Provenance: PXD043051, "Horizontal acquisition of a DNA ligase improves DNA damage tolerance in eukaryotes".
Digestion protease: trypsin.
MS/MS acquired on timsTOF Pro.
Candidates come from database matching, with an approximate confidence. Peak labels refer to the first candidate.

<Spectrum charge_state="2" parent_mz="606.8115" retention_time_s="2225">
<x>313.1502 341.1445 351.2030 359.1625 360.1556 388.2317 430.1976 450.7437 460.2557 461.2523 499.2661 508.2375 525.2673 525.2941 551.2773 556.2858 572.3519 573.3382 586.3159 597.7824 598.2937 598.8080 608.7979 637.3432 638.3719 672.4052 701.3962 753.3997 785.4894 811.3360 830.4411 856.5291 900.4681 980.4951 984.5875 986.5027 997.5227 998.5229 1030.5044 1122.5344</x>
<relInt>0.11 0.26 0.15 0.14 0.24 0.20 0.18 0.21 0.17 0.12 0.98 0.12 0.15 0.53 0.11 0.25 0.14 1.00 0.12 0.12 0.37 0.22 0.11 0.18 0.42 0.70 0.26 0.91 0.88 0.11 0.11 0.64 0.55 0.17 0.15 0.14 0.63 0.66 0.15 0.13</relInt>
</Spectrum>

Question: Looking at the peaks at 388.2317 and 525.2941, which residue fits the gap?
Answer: Measured gap 137.0624 versus residue mass 137.0589: a match to histidine (H).

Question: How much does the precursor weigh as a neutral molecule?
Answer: Applying (m/z − 1.00728) × 2 yields 1211.608 Da.

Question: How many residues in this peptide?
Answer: A total of 10 residues.

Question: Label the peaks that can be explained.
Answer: b3 (313.1502); internal PFD (360.1556); y3 (388.2317); y7++ (450.7437); y8++ (499.2661); y4 (525.2941); y9++ (556.2858); prec-NH3++ (598.2937); y5 (638.3719); y6 (753.3997); y7 (900.4681); y8-NH3 (980.4951); y8 (997.5227); y8 isotope (998.5229)

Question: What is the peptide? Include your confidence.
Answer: TNPFDLHVNR
Certainty: 0.99

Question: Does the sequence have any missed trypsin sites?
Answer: No.

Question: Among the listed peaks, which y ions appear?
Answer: y3, y4, y5, y6, y7, y8 and y9.

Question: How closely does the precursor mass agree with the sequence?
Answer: The mass error is +3.1 ppm, as the calculated m/z is 606.8096.

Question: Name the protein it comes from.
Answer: Nucleolar protein 14 (EDS130_LOCUS21647, A0A814RDB9, Adineta ricciae), residues 31 to 40; number of other genes with the same peptide: 1.